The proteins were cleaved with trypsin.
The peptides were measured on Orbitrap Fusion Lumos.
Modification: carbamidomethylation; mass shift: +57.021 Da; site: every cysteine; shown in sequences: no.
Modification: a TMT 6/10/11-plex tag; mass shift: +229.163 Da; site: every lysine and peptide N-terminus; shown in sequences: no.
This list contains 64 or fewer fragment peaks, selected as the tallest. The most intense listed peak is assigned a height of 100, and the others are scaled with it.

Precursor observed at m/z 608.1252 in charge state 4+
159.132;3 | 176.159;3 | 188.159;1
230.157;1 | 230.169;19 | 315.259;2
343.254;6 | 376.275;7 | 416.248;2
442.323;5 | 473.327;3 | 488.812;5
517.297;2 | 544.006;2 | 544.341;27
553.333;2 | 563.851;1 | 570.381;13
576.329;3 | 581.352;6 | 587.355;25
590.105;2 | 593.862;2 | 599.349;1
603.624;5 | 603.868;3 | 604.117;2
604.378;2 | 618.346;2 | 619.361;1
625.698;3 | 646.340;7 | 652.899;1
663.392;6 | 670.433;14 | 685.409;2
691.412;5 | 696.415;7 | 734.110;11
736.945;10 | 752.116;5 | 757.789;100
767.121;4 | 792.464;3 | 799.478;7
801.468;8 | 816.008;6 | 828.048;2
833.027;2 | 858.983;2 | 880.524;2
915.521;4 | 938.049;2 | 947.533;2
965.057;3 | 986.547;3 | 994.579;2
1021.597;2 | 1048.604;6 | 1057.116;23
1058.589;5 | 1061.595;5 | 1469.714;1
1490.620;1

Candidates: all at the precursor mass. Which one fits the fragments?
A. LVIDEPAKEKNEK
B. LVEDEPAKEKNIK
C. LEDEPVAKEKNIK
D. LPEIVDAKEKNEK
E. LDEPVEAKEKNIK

A, which is LVIDEPAKEKNEK. Compare the matched b and y ions: 19 for A, 7 for B, 4 for C, 8 for D and 4 for E.

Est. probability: 99%
Labelled peaks: cleaved tag = 230.169, a1 = 315.259, b1 = 343.254, y1 = 376.275, b2 = 442.323, y4++ = 488.812, y8+++ = 544.341, y5++ = 553.333, y9+++ = 587.355, precursor-H2O++++ = 603.624, precursor-NH3++++ = 603.868, precursor-NH3++++ iso1 = 604.117, b10+++ = 604.378, y3 = 619.361, y10+++ = 625.698, y11+++ = 663.392, b4 = 670.433, b12+++ = 685.409, y12+++ = 696.415, b5 = 799.478, y8++ = 816.008, y9++ = 880.524, y10++ = 938.049, y11++ = 994.579